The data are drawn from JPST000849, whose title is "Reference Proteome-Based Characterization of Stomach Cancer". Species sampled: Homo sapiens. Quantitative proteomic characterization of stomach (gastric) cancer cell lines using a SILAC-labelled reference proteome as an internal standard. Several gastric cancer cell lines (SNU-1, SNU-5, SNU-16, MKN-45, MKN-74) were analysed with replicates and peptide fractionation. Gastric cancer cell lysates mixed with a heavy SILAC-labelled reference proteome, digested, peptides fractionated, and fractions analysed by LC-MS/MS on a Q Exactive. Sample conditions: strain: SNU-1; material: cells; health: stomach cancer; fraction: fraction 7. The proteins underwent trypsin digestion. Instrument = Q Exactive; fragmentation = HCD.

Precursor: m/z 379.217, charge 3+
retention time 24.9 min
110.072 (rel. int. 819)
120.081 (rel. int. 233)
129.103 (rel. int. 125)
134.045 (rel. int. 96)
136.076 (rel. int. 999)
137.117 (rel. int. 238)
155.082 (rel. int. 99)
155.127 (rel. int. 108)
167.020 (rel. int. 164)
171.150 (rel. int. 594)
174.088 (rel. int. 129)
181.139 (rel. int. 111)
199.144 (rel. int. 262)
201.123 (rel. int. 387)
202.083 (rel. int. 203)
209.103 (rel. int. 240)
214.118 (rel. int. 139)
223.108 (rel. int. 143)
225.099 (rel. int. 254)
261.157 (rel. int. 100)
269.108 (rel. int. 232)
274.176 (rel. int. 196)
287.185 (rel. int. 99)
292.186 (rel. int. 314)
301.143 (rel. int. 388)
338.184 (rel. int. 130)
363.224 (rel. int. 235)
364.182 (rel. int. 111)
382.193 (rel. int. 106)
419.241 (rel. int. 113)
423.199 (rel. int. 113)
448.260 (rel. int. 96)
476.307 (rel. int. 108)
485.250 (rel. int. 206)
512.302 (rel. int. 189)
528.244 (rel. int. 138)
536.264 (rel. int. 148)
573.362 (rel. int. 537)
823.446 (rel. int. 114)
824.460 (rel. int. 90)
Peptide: VVNSYPLAHK[Label:13C(6)15N(2)]
Est. probability: 0.99
Mods: a heavy SILAC label on K10
Formula: C46[13C]6H82N12[15N]2O14
Monoisotopic mass: 1134.6277 Da
Intensity explained: 59%
Bonds covered: 6 of 9
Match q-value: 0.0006
Order taken from the database: N3-Y5
What each peak is: immonium H (110.072), immonium Y (136.076), y1-H2O (137.117), y1 (155.127), a2 (171.150), internal NS-CO (174.088), b2 (199.144), internal NS (202.083), internal AH (209.103), internal VN (214.118), y2-H2O (274.176), y5²⁺ (287.185), y2 (292.186), y3 (363.224), internal PLAH (419.241), y4 (476.307), y5 (573.362)